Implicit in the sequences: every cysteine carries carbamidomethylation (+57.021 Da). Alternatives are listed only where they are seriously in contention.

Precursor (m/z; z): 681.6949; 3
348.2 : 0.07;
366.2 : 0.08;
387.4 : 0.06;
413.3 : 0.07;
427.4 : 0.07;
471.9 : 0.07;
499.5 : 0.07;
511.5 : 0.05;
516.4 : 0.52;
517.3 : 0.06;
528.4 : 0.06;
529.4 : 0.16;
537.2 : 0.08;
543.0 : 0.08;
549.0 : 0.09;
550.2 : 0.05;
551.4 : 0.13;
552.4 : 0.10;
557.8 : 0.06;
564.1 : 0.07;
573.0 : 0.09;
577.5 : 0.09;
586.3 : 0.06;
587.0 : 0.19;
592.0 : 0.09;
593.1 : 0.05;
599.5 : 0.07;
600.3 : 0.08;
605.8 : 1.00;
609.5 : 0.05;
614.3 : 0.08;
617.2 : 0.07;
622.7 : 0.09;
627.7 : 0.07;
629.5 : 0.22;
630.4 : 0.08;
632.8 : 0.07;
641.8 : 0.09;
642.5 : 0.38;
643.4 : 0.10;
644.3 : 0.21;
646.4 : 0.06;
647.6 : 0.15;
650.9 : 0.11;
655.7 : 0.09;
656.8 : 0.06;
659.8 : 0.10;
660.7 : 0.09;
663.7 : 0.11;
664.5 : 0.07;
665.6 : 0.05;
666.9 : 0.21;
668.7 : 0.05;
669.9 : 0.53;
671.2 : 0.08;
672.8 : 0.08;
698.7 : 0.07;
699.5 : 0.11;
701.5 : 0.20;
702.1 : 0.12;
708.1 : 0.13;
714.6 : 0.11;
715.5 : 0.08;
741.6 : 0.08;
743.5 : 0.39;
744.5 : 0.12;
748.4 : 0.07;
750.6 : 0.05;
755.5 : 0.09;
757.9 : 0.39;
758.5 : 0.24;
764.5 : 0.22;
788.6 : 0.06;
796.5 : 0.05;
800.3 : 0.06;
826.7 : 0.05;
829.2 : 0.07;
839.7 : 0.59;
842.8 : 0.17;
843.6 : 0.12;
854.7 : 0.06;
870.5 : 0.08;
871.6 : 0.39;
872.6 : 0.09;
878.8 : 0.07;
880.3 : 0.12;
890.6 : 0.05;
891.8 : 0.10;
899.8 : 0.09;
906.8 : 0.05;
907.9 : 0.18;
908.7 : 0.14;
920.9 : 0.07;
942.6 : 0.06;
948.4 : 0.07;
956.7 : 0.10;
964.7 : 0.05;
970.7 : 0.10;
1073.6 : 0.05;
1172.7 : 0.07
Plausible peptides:
- IDHYLGKDMVQNIEVLR (confidence 0.99)
Formula: C90H147N25O27S
Calculated mass: 2042.0619 Da
Mass error: +0.5 ppm
Protein's organism: Staphylococcus aureus
Residues whose order the peaks leave open: I1-D2, K7-D8, V15-R17
Fragment assignments: b3 (366.2), y3 (387.4), b8^2 (471.9), y4 (516.4), y4 M+1 (517.3), b4 (529.4), y9^2 (551.4), b10^2 (587.0), y15^3 (605.8), y5 (629.5), y5 M+1 (630.4), b11^2 (650.9), b6 (699.5), y12^2 (701.5), b12^2 (708.1), y6 (743.5), y6 M+1 (744.5), b13-H2O^2 (755.5), y13^2 (757.9), b13^2 (764.5), b14^2 (829.2), y14^2 (839.7), y7 (871.6), y7 M+1 (872.6), b8 (942.6), y8 (970.7), b9 (1073.6), b10 (1172.7)

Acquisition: Source organism: Staphylococcus aureus subsp. aureus str. Newman. Experimental condition: strain: Newman; material: cells; medium: chemically defined medium without methionine; treatment: methionine addition after methionine deprivation; dose: 10 mM methionine; time: 240 min after methionine addition; method: Orbitrap Elite, label-free. Proteins were digested with trypsin. The technique used to fragment the peptides was CID. Low-resolution MS/MS; allow 0.5 m/z on fragment masses.